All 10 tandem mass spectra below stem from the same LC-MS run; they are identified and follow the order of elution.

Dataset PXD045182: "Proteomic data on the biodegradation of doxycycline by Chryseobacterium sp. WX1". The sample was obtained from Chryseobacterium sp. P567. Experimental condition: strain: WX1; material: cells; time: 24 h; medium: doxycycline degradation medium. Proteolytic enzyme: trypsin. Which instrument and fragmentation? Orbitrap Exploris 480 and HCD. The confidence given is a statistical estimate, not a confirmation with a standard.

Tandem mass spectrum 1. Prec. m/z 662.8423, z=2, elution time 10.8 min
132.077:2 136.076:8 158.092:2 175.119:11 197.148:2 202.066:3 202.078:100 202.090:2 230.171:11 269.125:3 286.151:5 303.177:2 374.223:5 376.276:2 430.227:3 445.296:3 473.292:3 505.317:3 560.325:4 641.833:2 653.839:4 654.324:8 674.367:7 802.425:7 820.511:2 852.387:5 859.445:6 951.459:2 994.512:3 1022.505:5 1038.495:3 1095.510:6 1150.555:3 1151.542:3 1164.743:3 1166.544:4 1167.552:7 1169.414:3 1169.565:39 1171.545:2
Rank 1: [+229.1629]-GSVSNQGYQR
Confidence: 0.99
Calculated mass: 1323.6734 Da
Cleavages seen: 9 of 9
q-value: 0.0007
Order not shown by the fragments: none
Fragment ions:
175.119: y1
303.177: y2
852.387: y7
951.459: y8
1038.495: y9
374.223: b2
473.292: b3
560.325: b4
674.367: b5
802.425: b6
859.445: b7
1022.505: b8
1150.555: b9
158.092: y1-NH3
286.151: y2-NH3
445.296: a3
994.512: a8
653.839: precursor-H2O(2+)
654.324: precursor-NH3(2+)
136.076: imm. Y
230.171: intact tag

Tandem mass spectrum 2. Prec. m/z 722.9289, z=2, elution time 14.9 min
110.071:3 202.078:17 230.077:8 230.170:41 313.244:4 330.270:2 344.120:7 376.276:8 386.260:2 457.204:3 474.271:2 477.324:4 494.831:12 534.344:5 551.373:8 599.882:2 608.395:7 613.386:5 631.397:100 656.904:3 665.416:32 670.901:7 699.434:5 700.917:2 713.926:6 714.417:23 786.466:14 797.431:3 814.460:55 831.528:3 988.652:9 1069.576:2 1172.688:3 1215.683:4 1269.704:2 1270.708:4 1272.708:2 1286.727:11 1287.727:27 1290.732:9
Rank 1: DNNLK[+229.1629]PGTK[+229.1629]
Confidence: 0.99
Calculated mass: 1443.8451 Da
Cleavages seen: 8 of 8
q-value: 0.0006
Order not shown by the fragments: none
Fragment ions:
376.276: y1
477.324: y2
534.344: y3
631.397: y4
988.652: y5
494.831: y5(2+)
551.373: y6(2+)
608.395: y7(2+)
665.416: y8(2+)
230.077: b2
344.120: b3
457.204: b4
814.460: b5
1069.576: b8
613.386: y4-H2O
599.882: y7-NH3(2+)
656.904: y8-NH3(2+)
797.431: b5-NH3
786.466: a5
713.926: precursor-H2O(2+)
714.417: precursor-NH3(2+)
699.434: internal NNLK[+229.1629]
230.170: intact tag

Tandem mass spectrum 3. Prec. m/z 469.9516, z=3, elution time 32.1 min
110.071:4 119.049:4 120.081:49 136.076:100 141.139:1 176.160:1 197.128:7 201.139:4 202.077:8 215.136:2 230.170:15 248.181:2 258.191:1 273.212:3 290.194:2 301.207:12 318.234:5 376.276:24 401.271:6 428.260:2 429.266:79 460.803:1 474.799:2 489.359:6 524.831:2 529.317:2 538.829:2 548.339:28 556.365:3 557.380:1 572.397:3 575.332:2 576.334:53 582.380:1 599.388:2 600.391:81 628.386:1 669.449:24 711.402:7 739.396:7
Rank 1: [+229.1629]-AQFYPT[-18.0106]LK[+229.1629]
Confidence: 0.90
Calculated mass: 1406.8328 Da
Cleavages seen: 7 of 7
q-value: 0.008
Order not shown by the fragments: none
Fragment ions:
376.276: y1
489.359: y2
572.397: y3
669.449: y4
301.207: b1
429.266: b2
576.334: b3
739.396: b4
273.212: a1
401.271: a2
548.339: a3
711.402: a4
197.128: internal T[-18.0106]L
120.081: imm. F
136.076: imm. Y
230.170: intact tag

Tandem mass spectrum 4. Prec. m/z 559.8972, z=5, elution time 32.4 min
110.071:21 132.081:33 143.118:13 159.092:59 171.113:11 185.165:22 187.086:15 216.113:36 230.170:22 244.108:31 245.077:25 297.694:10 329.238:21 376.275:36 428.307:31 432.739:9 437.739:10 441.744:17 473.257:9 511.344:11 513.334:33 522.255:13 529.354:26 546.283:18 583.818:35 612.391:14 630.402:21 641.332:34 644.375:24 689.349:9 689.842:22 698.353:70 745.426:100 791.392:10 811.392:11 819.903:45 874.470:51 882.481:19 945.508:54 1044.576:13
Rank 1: [+229.1629]-VVTTDEAVIGWNDGNLHTMHK[+229.1629]
Confidence: 0.99
Calculated mass: 2794.4478 Da
Cleavages seen: 17 of 20
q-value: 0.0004
Order not shown by the fragments: G14-L16, H17-T18
Fragment ions:
376.275: y1
513.334: y2
644.375: y3
882.481: y5
441.744: y5(2+)
583.818: y8(2+)
641.332: y9(2+)
698.353: y10(2+)
791.392: y11(2+)
819.903: y12(2+)
329.238: b1
428.307: b2
529.354: b3
630.402: b4
745.426: b5
874.470: b6
945.508: b7
1044.576: b8
432.739: y5-H2O(2+)
689.349: y10-H2O(2+)
689.842: y10-NH3(2+)
811.392: y12-NH3(2+)
511.344: b3-H2O
612.391: b4-H2O
143.118: internal AV-CO
171.113: internal AV
216.113: internal GW-CO
244.108: internal GW
245.077: internal DE
110.071: imm. H
159.092: imm. W
230.170: intact tag

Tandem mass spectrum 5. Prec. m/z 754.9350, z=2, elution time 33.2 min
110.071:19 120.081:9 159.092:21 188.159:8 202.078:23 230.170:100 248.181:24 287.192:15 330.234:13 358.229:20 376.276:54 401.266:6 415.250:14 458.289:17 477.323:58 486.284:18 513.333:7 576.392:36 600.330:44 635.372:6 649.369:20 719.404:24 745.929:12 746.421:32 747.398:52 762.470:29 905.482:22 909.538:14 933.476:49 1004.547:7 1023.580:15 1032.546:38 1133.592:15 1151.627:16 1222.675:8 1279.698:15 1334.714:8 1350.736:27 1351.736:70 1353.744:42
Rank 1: [+229.1629]-GAGANFWVTK[+229.1629]
Confidence: 0.99
Calculated mass: 1507.8553 Da
Cleavages seen: 9 of 9
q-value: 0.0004
Order not shown by the fragments: none
Fragment ions:
376.276: y1
477.323: y2
576.392: y3
762.470: y4
909.538: y5
1023.580: y6
1222.675: y9
287.192: b1
358.229: b2
415.250: b3
486.284: b4
600.330: b5
747.398: b6
933.476: b7
1032.546: b8
1133.592: b9
330.234: a2
458.289: a4
719.404: a6
905.482: a7
1004.547: a8
745.929: precursor-H2O(2+)
746.421: precursor-NH3(2+)
120.081: imm. F
159.092: imm. W
230.170: intact tag

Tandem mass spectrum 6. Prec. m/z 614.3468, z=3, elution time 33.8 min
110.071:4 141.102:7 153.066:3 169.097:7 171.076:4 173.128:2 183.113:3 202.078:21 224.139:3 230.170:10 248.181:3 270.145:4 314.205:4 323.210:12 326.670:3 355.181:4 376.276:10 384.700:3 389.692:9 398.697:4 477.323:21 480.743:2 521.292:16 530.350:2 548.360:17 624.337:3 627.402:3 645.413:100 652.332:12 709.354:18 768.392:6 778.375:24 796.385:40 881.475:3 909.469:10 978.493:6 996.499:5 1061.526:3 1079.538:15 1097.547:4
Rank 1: [+229.1629]-GSFMGSLSTVPATK[+229.1629]
Confidence: 0.99
Calculated mass: 1840.0170 Da
Cleavages seen: 11 of 13
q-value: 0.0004
Order not shown by the fragments: G1-F3
Fragment ions:
376.276: y1
477.323: y2
548.360: y3
645.413: y4
323.210: y4(2+)
521.292: b3
652.332: b4
709.354: b5
796.385: b6
909.469: b7
996.499: b8
1097.547: b9
530.350: y3-H2O
627.402: y4-H2O
314.205: y4-H2O(2+)
778.375: b6-H2O
978.493: b8-H2O
1079.538: b9-H2O
624.337: a4
768.392: a6
881.475: a7
141.102: internal PA-CO
169.097: internal PA
270.145: internal PAT
230.170: intact tag

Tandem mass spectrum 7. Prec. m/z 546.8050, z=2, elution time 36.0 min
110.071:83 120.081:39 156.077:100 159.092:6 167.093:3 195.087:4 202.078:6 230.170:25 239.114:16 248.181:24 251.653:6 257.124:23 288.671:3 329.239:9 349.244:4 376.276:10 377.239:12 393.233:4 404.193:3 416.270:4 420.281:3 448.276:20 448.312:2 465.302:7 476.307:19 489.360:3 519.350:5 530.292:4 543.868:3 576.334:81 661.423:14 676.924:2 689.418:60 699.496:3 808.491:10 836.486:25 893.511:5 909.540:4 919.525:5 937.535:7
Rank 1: [+229.1629]-FAQLFTH
Confidence: 0.99
Calculated mass: 1091.5967 Da
Cleavages seen: 6 of 6
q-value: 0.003
Order not shown by the fragments: none
Fragment ions:
156.077: y1
257.124: y2
404.193: y3
377.239: b1
448.276: b2
576.334: b3
689.418: b4
836.486: b5
937.535: b6
239.114: y2-H2O
919.525: b6-H2O
349.244: a1
420.281: a2
661.423: a4
808.491: a5
909.540: a6
110.071: imm. H
120.081: imm. F
230.170: intact tag

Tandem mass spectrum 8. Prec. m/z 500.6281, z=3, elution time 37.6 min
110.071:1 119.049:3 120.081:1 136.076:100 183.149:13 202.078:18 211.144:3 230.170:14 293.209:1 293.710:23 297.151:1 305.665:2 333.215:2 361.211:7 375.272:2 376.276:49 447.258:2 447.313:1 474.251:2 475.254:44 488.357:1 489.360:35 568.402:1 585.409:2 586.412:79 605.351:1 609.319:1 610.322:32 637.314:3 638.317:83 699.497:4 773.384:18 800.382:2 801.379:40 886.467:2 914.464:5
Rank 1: [+229.1629]-MNYYLPLK[+229.1629]
Confidence: 0.99
Calculated mass: 1498.8624 Da
Cleavages seen: 7 of 7
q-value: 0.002
Order not shown by the fragments: none
Fragment ions:
376.276: y1
489.360: y2
586.412: y3
293.710: y3(2+)
699.497: y4
361.211: b1
475.254: b2
638.317: b3
801.379: b4
914.464: b5
568.402: y3-H2O
333.215: a1
447.258: a2
610.322: a3
773.384: a4
886.467: a5
183.149: internal LP-CO
211.144: internal LP
136.076: imm. Y
230.170: intact tag

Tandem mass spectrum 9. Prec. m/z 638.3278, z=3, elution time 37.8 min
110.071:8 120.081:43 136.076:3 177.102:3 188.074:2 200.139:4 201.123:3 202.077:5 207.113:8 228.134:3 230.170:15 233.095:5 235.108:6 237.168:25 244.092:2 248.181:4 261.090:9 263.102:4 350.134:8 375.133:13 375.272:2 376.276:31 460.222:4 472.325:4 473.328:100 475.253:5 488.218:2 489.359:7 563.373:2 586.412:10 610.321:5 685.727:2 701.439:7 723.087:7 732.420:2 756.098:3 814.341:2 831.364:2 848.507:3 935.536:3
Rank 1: MENIGTQGFSFDLPK[+229.1629]
Confidence: 0.99
Calculated mass: 1911.9603 Da
Cleavages seen: 10 of 14
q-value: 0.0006
Order not shown by the fragments: M1-E2, G5-G8
Fragment ions:
376.276: y1
473.328: y2
237.168: y2(2+)
586.412: y3
701.439: y4
848.507: y5
935.536: y6
261.090: b2
375.133: b3
488.218: b4
831.364: b8
814.341: b8-NH3
233.095: a2
460.222: a4
200.139: internal NI-CO
207.113: internal FS-CO
228.134: internal NI
235.108: internal FS
244.092: internal EN
263.102: internal FD
350.134: internal SFD
120.081: imm. F
230.170: intact tag

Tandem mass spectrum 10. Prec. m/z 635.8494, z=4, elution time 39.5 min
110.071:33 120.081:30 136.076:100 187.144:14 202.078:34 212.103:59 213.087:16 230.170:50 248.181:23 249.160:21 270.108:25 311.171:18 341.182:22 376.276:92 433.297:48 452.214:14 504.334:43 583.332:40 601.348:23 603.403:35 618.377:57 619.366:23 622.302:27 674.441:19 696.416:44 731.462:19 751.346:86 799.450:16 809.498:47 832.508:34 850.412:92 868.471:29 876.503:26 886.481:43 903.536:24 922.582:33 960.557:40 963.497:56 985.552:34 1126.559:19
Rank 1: [+229.1629]-NYDEVIYLTPDGVTLNQK[+229.1629]
Confidence: 0.99
Calculated mass: 2539.3576 Da
Cleavages seen: 10 of 17
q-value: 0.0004
Order not shown by the fragments: N1-D3, L8-V13
Fragment ions:
376.276: y1
504.334: y2
618.377: y3
731.462: y4
832.508: y5
622.302: b3
751.346: b4
850.412: b5
963.497: b6
1126.559: b7
601.348: y3-NH3
213.087: internal PD
270.108: internal PDG
136.076: imm. Y
230.170: intact tag